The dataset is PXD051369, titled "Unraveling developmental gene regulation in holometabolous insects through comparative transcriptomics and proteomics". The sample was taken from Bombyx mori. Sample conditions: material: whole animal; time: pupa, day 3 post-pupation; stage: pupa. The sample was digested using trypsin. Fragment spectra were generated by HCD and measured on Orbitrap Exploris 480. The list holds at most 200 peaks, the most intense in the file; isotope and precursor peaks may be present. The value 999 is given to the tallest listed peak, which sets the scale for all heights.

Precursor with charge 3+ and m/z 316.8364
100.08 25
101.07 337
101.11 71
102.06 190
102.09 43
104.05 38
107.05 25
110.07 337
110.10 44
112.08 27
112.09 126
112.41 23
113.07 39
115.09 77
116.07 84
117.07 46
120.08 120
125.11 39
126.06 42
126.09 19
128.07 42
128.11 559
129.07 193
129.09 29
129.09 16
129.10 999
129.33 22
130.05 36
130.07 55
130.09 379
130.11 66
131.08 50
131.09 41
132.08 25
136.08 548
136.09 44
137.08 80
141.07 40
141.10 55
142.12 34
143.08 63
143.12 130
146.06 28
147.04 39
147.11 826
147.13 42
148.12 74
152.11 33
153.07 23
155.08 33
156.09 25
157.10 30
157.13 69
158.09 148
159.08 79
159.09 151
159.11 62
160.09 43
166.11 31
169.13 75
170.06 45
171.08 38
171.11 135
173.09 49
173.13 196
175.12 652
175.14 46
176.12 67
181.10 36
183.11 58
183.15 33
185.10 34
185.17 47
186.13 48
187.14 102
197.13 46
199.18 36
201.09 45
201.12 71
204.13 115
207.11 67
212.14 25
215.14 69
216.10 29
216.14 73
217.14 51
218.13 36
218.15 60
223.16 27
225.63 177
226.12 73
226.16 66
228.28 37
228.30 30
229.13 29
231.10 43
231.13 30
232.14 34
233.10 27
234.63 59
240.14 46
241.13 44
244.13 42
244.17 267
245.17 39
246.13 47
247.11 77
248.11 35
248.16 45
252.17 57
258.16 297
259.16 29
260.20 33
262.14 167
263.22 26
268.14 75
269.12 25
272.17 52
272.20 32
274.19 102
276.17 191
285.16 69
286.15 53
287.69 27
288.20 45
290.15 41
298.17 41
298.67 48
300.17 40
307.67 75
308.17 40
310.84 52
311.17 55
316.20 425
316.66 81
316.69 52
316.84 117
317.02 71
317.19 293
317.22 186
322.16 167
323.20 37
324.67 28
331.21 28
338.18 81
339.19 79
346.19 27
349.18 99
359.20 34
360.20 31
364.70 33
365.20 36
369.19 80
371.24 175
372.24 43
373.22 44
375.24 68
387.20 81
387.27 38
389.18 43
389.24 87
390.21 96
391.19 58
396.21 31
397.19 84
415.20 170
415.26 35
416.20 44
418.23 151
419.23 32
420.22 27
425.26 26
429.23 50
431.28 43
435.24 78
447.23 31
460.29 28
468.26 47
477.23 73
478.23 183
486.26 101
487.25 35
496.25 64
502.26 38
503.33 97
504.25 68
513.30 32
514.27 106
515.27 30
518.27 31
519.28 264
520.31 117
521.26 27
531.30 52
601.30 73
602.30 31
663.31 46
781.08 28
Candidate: EREVIM(ox)R, 95%
Calculated mass: 947.4859 Da
Error: +1.6 ppm
Matched intensity: 17%
Backbone bonds with an ion: 5 of 6
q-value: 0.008
Protein's organism: Bombyx mori
Precursor neutral mass: 947.487 Da
Stretches of unproven order: E1-R2
What each peak is:
175.12	y1
322.16	y2
435.24	y3
218.13	y3^2
286.15	b2
415.20	b3
514.27	b4
158.09	y1-17
153.07	y2-17^2
371.24	y3-64
186.13	y3-64^2
268.14	b2-18
269.12	b2-17
397.19	b3-18
496.25	b4-18
102.06	a1
258.16	a2
387.20	a3
310.84	p-18^3
311.17	p-17^3
316.84	p^3
104.05	imm M
112.09	imm R-17
176.12	y1 13C
372.24	y3-64 13C
416.20	b3 13C
515.27	b4 13C